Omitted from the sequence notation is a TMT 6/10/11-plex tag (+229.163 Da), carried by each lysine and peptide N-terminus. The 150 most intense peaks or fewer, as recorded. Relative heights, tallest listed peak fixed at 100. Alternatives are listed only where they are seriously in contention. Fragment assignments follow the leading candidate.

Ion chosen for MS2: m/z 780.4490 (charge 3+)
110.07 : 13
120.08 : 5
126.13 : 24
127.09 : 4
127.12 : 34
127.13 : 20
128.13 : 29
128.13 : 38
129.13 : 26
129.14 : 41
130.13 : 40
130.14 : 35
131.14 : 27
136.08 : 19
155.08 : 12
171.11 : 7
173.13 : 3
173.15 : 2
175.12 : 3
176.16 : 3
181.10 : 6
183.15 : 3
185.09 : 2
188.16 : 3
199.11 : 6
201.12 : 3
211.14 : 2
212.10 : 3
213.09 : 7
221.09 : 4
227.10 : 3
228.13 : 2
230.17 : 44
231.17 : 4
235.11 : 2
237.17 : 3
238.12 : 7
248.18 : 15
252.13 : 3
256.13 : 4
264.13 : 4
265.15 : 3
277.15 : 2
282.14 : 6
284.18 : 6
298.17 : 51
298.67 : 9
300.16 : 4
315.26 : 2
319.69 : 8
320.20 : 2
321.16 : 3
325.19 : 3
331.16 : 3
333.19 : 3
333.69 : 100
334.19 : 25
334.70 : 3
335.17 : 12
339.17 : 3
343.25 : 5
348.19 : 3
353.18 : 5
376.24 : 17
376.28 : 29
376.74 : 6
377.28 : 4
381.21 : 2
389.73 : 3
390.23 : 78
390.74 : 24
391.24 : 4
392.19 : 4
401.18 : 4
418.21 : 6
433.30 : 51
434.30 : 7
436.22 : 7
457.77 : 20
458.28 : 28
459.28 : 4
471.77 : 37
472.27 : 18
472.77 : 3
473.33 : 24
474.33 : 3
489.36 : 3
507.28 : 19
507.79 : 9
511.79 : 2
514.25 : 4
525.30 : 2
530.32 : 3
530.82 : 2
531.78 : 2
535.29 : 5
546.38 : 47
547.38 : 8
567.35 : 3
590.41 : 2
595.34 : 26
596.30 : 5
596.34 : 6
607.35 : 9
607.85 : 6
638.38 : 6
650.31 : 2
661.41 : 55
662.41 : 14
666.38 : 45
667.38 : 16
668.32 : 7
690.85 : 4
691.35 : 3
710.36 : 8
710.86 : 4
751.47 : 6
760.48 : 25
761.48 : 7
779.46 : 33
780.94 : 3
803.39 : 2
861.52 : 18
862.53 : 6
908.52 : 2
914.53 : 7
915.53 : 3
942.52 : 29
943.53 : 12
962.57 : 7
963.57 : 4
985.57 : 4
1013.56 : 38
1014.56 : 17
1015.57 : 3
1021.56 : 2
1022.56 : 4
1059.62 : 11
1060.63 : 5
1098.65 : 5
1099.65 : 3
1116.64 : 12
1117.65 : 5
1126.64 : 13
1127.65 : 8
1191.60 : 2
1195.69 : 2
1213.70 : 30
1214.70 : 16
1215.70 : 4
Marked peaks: 333.69 = b4^2+ | 390.23 = b5^2+ | 661.41 = y4 | 433.30 = y2 | 298.17 = b3^2+ | 546.38 = y3 | 666.38 = b4 | 230.17 = whole tag | 129.14 = tag reporter | 130.13 = tag reporter | 1013.56 = b7 | 128.13 = tag reporter | 471.77 = b6^2+ | 130.14 = tag reporter | 127.12 = tag reporter | 1213.70 = y10 | 376.28 = y1 | 942.52 = b6 | 128.13 = tag reporter | 458.28 = b2 | 131.14 = tag reporter | 129.13 = tag reporter | 595.34 = b3 | 334.19 = b4^2+ M+1 | 760.48 = y5 | 126.13 = tag reporter | 390.74 = b5^2+ M+1 | 127.13 = tag reporter | 136.08 = immonium Y | 507.28 = b7^2+ | 861.52 = y6 | 472.27 = b6^2+ M+1 | 1014.56 = b7 M+1 | 667.38 = b4 M+1 | 1214.70 = y10 M+1 | 662.41 = y4 M+1 | 1126.64 = b8 | 110.07 = immonium H | 155.08 = int(PG) | 943.53 = b6 M+1 | 1116.64 = y9 | 1059.62 = y8 | 607.35 = y10^2+ | 298.67 = b3^2+ M+1 | 507.79 = b7^2+ M+1 | 547.38 = y3 M+1 | 1127.65 = b8 M+1 | 171.11 = int(LG) | 914.53 = a6 | 962.57 = y7 | 434.30 = y2 M+1 | 761.48 = y5 M+1 | 238.12 = int(GPT-H2O) | 282.14 = int(PTT-H2O) | 862.53 = y6 M+1 | 199.11 = int(PT) | 596.34 = b3 M+1 | 181.10 = int(PT-H2O) | 638.38 = a4 | 607.85 = y10^2+ M+1 | 1117.65 = y9 M+1 | 353.18 = int(PGPT) | 343.25 = b1 | 1098.65 = a8 | 1060.63 = y8 M+1 | 127.09 = int(PG-CO) | 459.28 = b2 M+1 | 985.57 = a7 | 514.25 = int(PTTVD) | 377.28 = y1 M+1 | 256.13 = int(GPT) | 231.17 = whole tag M+1 | 391.24 = b5^2+ M+2 | 1215.70 = y10 M+2 | 300.16 = int(PTT) | 963.57 = y7 M+1 | 567.35 = a3 | 530.32 = y8^2+ | 1015.57 = b7 M+2 | 348.19 = int(ALY) | 915.53 = a6 M+1 | 201.12 = int(TV) | 334.70 = b4^2+ M+2 | 252.13 = int(PGP) | 1099.65 = a8 M+1 | 183.15 = int(LP-CO) | 173.13 = int(TV-CO) | 472.77 = b6^2+ M+2 | 211.14 = int(LP) | 1195.69 = y10-H2O | 235.11 = int(YA) | 277.15 = int(LY) | 315.26 = a1 | 530.82 = y8^2+ M+1
Proposed sequence: LDHALYALPGPTTVDLGK
ID confidence: near certain, 99%
Not ruled out: none
Mods: only the fixed ones
Formula: C102[13C]8H177N23[15N]2O30
Calculated monoisotopic mass: 2338.3302 Da
Mass error: -2.2 ppm
Matched intensity: 83%
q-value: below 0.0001
Species: Equus caballus
Order taken from the database: none

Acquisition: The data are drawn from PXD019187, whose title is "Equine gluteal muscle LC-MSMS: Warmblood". Sample source (organism): Equus caballus. Sample conditions: strain: Warmblood; material: gluteus medius muscle; mixed groups: myofibrillar myopathy and control horses in one TMT10 set; extract: RIPA buffer protein extract, tryptic peptides. The protein sample was treated with trypsin for digestion. Note that the instrument was Q Exactive HF.